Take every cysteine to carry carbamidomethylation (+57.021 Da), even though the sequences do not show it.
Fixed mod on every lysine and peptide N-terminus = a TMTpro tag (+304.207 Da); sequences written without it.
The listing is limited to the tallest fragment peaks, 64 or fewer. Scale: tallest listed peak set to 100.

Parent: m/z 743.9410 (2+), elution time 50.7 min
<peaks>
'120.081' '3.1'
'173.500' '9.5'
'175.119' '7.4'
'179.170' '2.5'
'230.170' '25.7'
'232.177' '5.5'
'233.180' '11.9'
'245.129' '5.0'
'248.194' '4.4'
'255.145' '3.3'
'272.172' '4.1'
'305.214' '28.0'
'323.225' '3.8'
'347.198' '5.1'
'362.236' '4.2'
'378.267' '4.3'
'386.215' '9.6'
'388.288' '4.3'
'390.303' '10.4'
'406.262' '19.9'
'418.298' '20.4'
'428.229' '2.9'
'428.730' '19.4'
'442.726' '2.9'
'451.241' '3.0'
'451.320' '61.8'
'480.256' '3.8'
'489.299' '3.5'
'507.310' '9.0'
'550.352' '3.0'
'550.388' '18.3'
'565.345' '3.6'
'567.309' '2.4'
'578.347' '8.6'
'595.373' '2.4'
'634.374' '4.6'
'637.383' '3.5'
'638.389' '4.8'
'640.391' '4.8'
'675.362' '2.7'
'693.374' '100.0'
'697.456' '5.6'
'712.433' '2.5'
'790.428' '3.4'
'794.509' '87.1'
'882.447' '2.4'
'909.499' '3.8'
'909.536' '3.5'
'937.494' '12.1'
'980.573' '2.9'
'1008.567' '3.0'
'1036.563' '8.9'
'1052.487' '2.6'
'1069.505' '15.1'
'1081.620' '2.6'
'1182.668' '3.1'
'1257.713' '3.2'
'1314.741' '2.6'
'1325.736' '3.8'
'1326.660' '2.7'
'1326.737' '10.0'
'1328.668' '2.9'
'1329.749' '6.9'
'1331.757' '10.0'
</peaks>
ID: TTADPFVK (confident, 99%)
Molecular formula: C56[13C]14H113N11[15N]4O19 | Precursor error: -0.9 ppm | Backbone bonds with an ion: 7 of 7 | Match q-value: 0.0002 | Source protein: Synaptotagmin-12 (Syt12, P97610) | Position in protein: 317-324 | Taxon: Rattus norvegicus | Stretches of unproven order: none
Ion assignments:
<peaks>
'120.081' '3.1' imm(F)
'173.500' '9.5' unassigned
'175.119' '7.4' unassigned
'179.170' '2.5' unassigned
'230.170' '25.7' unassigned
'232.177' '5.5' unassigned
'233.180' '11.9' unassigned
'245.129' '5.0' internal-PF
'248.194' '4.4' unassigned
'255.145' '3.3' unassigned
'272.172' '4.1' unassigned
'305.214' '28.0' whole tag
'323.225' '3.8' unassigned
'347.198' '5.1' unassigned
'362.236' '4.2' unassigned
'378.267' '4.3' a1
'386.215' '9.6' unassigned
'388.288' '4.3' unassigned
'390.303' '10.4' unassigned
'406.262' '19.9' b1
'418.298' '20.4' unassigned
'428.229' '2.9' unassigned
'428.730' '19.4' unassigned
'442.726' '2.9' unassigned
'451.241' '3.0' unassigned
'451.320' '61.8' y1
'480.256' '3.8' unassigned
'489.299' '3.5' b2-H2O
'507.310' '9.0' b2
'550.352' '3.0' a3
'550.388' '18.3' y2
'565.345' '3.6' unassigned
'567.309' '2.4' unassigned
'578.347' '8.6' b3
'595.373' '2.4' unassigned
'634.374' '4.6' unassigned
'637.383' '3.5' unassigned
'638.389' '4.8' unassigned
'640.391' '4.8' unassigned
'675.362' '2.7' b4-H2O
'693.374' '100.0' b4
'697.456' '5.6' y3
'712.433' '2.5' unassigned
'790.428' '3.4' b5
'794.509' '87.1' y4
'882.447' '2.4' unassigned
'909.499' '3.8' a6
'909.536' '3.5' y5
'937.494' '12.1' b6
'980.573' '2.9' y6
'1008.567' '3.0' a7
'1036.563' '8.9' b7
'1052.487' '2.6' unassigned
'1069.505' '15.1' unassigned
'1081.620' '2.6' y7
'1182.668' '3.1' unassigned
'1257.713' '3.2' unassigned
'1314.741' '2.6' unassigned
'1325.736' '3.8' unassigned
'1326.660' '2.7' unassigned
'1326.737' '10.0' unassigned
'1328.668' '2.9' unassigned
'1329.749' '6.9' unassigned
'1331.757' '10.0' unassigned
</peaks>

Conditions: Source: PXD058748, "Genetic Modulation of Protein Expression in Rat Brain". The sample was taken from Rattus norvegicus. Recorded for this sample: material: whole brain. Enzyme used for proteolysis: trypsin. How were the spectra acquired? On Orbitrap Fusion, using HCD.